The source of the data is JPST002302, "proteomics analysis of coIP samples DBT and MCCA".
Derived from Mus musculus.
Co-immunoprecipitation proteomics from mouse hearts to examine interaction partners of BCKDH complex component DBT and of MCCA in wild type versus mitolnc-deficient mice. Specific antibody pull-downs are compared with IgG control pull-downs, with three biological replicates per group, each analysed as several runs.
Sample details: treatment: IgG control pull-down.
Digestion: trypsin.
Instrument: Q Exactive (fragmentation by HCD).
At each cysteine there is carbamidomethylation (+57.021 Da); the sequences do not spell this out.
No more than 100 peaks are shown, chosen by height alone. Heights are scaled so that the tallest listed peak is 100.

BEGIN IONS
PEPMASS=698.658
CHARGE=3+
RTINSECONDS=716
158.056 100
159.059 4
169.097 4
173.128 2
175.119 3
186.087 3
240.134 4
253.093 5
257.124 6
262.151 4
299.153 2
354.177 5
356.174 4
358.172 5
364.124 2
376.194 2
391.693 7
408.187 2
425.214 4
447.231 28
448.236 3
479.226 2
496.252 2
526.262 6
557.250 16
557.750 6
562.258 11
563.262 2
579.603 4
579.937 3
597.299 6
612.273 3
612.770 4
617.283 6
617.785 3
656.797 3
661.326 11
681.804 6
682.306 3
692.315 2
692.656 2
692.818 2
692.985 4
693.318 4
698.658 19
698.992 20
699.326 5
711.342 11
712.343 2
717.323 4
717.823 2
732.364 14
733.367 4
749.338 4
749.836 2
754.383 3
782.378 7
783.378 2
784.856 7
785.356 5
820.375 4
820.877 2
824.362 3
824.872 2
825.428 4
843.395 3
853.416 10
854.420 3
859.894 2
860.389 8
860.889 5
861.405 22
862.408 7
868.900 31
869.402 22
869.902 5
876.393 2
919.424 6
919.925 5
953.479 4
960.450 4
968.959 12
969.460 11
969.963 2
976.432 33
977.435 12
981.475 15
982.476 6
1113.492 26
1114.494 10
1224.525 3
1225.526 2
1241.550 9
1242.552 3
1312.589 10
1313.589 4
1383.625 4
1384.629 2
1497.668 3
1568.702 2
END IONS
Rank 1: ETENGSFRVTSSSSQFSSR isolated at M+1
How sure: 0.80
Could also be: something else (0.20)
Peak identities:
175.12,y_1
262.15,y_2
496.25,y_4
711.34,y_6
356.17,y_6^2
479.23,y_4-17
692.32,precursor-18^3
692.66,precursor-18^3 iso1
692.99,precursor-18^3 iso2
693.32,precursor-18^3 iso3
712.34,y_6 iso1